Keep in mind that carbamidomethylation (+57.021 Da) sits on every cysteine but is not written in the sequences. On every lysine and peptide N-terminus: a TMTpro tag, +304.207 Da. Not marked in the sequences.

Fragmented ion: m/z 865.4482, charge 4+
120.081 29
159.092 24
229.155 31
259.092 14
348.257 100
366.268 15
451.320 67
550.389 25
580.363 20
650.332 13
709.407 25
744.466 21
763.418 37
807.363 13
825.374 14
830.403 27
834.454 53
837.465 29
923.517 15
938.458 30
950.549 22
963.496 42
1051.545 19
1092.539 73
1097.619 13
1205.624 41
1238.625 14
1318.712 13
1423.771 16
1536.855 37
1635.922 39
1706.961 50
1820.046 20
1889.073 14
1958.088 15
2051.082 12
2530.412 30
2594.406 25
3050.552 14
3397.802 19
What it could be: {"EGCSSLLEEVFLDLEQHLNELM(ox)TK": "60%", "none of these": "40%"}
Neutral mass: 3457.764 Da
Annotated peaks:
ion	m/z
y1	451.320
y14	2051.082
b5	825.374
b6	938.458
b7	1051.545
y5-H2O	923.517
b5-H2O	807.363
imm(F)	120.081

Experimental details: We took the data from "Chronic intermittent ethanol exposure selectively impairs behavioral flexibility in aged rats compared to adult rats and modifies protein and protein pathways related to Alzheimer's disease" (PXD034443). Biological source: Rattus norvegicus. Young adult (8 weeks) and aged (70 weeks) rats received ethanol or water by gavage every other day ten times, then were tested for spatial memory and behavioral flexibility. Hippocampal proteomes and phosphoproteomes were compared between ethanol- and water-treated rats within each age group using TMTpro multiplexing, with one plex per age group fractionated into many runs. Sample details: material: hippocampus; time: aged (70 weeks old at start); tmt mix: ethanol gavage and water gavage rats; fraction: 4. Digested with trypsin. The mass spectrometer was Q Exactive HF.